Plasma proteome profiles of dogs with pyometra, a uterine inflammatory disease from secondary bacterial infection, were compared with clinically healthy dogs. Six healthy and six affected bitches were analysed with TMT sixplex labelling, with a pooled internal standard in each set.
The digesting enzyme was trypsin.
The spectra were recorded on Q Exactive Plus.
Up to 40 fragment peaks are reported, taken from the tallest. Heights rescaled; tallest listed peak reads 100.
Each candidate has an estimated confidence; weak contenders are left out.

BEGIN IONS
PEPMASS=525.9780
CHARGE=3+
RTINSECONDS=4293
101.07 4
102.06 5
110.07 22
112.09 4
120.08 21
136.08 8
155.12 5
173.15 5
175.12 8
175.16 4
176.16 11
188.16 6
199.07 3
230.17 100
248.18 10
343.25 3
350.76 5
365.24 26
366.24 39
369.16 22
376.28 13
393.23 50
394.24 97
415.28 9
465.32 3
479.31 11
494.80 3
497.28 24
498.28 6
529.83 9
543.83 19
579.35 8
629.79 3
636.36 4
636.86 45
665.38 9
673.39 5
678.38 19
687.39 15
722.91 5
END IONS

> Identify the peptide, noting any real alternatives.
(tmt)-LK(tmt)EQEADTAL (fairly high)

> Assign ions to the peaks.
343.25 -> b1, 350.76 -> b2²⁺, 415.28 -> b3²⁺, 479.31 -> b4²⁺, 543.83 -> b5²⁺, 579.35 -> b6²⁺, 636.86 -> b7²⁺, 687.39 -> b8²⁺, 722.91 -> b9²⁺, 678.38 -> b8-H2O²⁺, 101.07 -> imm Q, 102.06 -> imm E, 230.17 -> cleaved tag

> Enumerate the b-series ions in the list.
b1, b2, b3, b4, b5, b6, b7, b8 and b9.

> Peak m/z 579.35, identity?
mz=579.35; ion=b6²⁺; description=the first 6 residues (LKEQEA), charge 2+

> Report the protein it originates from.
Lipocalin/cytosolic fatty-acid binding domain-containing protein (A0A8C0NNL4), residues 309 to 318.

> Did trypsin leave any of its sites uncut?
Yes, 1: after K2.